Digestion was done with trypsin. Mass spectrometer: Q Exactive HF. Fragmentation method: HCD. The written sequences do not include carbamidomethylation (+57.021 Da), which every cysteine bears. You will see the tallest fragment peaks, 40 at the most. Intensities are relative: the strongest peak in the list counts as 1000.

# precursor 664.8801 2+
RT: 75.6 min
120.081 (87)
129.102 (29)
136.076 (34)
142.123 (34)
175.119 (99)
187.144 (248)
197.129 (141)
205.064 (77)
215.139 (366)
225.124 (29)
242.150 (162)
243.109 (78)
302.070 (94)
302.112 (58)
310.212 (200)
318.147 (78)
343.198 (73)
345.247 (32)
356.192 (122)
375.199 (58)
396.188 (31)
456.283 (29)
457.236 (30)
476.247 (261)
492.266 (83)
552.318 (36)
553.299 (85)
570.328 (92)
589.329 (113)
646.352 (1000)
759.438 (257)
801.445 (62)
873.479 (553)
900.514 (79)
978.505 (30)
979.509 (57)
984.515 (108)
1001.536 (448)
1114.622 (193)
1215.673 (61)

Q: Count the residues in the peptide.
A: A total of 12 residues.

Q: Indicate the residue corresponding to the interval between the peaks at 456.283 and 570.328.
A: Taking the difference yields 114.045, in agreement with asparagine (N), residue mass 114.043.

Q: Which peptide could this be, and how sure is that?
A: {"ITIQNIGITAER": 0.99}

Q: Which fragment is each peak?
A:
175.119 → y1 +R
375.199 → y3 +AE
476.247 → y4 +T
589.329 → y5 +I
646.352 → y6 +G
759.438 → y7 +I
873.479 → y8 +N
1001.536 → y9 +Q
1114.622 → y10 +I
1215.673 → y11 +T
215.139 → b2 +IT
456.283 → b4 +IQ
570.328 → b5 +N
984.515 → y9-NH3
492.266 → y9-H2O 2+
197.129 → b2-H2O
310.212 → b3-H2O
552.318 → b5-H2O
553.299 → b5-NH3
187.144 → a2
242.150 → internal IQ
243.109 → internal QN
343.198 → internal TIQ
356.192 → internal IQN

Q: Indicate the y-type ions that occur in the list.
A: y1, y3, y4, y5, y6, y7, y8, y9, y10 and y11.

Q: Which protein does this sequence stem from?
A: ATP-dependent helicase/deoxyribonuclease subunit B (rexB, A0A3Q8CJI2, Liquorilactobacillus hordei), residues 272 to 283.

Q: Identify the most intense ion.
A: Peak m/z 646.352 -> y6: the last 6 residues (GITAER), charge 1+.

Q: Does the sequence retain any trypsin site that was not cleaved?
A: Zero.